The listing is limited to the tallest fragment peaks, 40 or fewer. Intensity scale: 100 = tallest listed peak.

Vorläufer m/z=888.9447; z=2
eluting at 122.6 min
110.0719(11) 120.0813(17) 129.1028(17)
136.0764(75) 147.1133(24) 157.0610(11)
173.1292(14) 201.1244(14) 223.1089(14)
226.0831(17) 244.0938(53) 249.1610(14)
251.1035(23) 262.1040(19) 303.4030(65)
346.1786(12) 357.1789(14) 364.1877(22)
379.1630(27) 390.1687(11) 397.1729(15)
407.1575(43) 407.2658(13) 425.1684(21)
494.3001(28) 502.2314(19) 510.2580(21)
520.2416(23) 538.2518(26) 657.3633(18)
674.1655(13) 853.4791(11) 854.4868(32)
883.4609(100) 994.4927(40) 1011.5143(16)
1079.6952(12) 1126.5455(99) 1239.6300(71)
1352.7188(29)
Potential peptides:
  SSSYLIDQPEYSFLK [very strong]
Modifications: none
Elemental formula: C82H121N17O27
Calculated mass: 1775.8618 Da
Precursor mass error: +7.3 ppm
Intensity explained: 78%
Bond coverage: 10 of 14
From protein: aldehyde dehydrogenase (NAD(+)) (Aldh7A1, Q8SXQ1)
Protein positions: 27-41
Organism: Drosophila melanogaster
Termini: one end was not made by the enzyme
Order not fixed by the main ion series: P9-E10, F13-L14
Peak assignments:
immonium F	120.0813
y1-H2O	129.1028
immonium Y	136.0764
y1	147.1133
b2-H2O	157.0610
int SY-CO	223.1089
b3-H2O	244.0938
int SY	251.1035
b3	262.1040
int SYL-H2O	346.1786
int IDQ	357.1789
int SYL	364.1877
int PEY	390.1687
a4	397.1729
b4-H2O	407.1575
y3	407.2658
b4	425.1684
y4	494.3001
a5	510.2580
b5-H2O	520.2416
b5	538.2518
y5	657.3633
y7	883.4609
y8-NH3	994.4927
y8	1011.5143
y9	1126.5455
y10	1239.6300
y11	1352.7188

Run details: The analysed material came from Drosophila melanogaster. The digest was prepared with trypsin. The method of fragmentation was HCD.